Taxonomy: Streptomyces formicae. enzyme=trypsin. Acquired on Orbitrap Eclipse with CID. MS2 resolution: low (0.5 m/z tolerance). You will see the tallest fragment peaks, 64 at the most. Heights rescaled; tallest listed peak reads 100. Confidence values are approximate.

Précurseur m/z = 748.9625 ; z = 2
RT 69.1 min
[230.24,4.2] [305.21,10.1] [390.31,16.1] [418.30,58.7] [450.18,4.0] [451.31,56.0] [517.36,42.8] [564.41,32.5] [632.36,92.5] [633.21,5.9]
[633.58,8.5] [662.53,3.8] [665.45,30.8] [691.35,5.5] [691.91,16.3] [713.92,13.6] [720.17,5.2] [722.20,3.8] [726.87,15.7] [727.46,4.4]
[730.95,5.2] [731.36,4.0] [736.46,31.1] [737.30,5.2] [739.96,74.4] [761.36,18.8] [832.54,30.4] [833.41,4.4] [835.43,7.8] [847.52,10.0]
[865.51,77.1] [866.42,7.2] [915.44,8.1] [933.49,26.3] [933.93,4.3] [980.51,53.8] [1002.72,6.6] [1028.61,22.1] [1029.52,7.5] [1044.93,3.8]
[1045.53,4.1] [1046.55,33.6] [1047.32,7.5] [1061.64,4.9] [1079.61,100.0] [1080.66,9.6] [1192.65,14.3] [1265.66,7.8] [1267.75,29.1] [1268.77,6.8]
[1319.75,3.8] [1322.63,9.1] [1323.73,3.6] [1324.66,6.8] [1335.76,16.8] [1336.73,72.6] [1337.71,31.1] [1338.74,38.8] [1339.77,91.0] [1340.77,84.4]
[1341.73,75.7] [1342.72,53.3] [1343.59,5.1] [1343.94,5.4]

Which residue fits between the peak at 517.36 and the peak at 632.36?
The gap amounts to 115.00; the matching residue is aspartate (D) at residue mass 115.03.

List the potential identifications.
[TMTpro]-IVDEATLK[TMTpro]
How sure: confident

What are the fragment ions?
1079.61 is y7, 632.36 is b3, 865.51 is y5, 739.96 is precursor-H2O 2+, 418.30 is b1, 451.31 is y1, 980.51 is y6, 517.36 is b2, 1046.55 is b7, 564.41 is y2, 736.46 is y4, 665.45 is y3, 832.54 is b5, 933.49 is b6, 1028.61 is b7-H2O, 761.36 is b4, 390.31 is a1, 847.52 is y5-H2O, 1080.66 is y7 isotope, 915.44 is b6-H2O, 1029.52 is b7-H2O isotope, 866.42 is y5 isotope, 633.21 is b3 isotope, 737.30 is y4 isotope, 1061.64 is y7-H2O, 833.41 is b5 isotope

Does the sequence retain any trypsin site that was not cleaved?
None were missed.

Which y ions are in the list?
y1, y2, y3, y4, y5, y6 and y7.